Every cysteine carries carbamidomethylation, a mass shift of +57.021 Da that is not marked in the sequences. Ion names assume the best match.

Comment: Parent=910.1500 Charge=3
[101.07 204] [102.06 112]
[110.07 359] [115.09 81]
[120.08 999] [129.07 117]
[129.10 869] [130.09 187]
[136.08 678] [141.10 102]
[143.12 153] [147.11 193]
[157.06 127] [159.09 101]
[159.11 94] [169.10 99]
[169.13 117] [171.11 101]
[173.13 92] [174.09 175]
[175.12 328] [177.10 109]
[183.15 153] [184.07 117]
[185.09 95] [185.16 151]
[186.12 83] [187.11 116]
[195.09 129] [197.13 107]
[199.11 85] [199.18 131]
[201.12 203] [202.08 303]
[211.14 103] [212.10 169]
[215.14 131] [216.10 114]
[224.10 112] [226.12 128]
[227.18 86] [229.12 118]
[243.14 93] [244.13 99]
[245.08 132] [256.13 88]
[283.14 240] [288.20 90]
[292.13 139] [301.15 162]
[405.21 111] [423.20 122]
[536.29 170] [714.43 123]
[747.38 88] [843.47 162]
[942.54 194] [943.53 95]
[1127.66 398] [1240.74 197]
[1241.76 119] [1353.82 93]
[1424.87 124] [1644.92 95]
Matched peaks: y1 +R (175.12), y2 +L (288.20), y6 (714.43), y7 +E (843.47), y8 +V (942.54), y10 +GK (1127.66), y11 +L (1240.74), y12 +L (1353.82), y13 +A (1424.87), b2 +NS (202.08), b3 +V (301.15), b2-H2O (184.07), b3-H2O (283.14), a2 (174.09), int LG-CO (143.12), int SV-CO (159.11), int SV-H2O (169.10), int LG (171.11), int GK (186.12), int SV (187.11), int LL-CO (199.18), int VE-CO (201.12), int Q(deam)L-CO (215.14), int SVG-H2O (226.12), int LL (227.18), int VE (229.12), int Q(deam)L (243.14), int SVG (244.13), int GFS (292.13), int GYAL (405.21), Imm-Q (101.07), Imm-E (102.06), Imm-F (120.08), Imm-Y (136.08)
Peptide: NSVGFSSQ(deam)LYGYALLGKVELQQGLR
Conf.: moderate, 75%
Other contenders: NSVGFSSQLYGYALLGKVELQQGLR selected as M+1 (very low, 25%)
A deamidated peptide is hard to tell from a heavier isotope of the unmodified one.
Protein's organism: Homo sapiens
Precursor neutral mass: 2727.428 Da

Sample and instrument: Species of origin: Homo sapiens. Recorded for this sample: strain: HUVEC (primary human umbilical vein endothelial cells); material: endothelial cells; treatment: interleukin 1-beta; extract: cytoplasmic fraction; method: Q Exactive, data-dependent acquisition, label-free. The digesting enzyme was trypsin. Note that fragmentation was by HCD.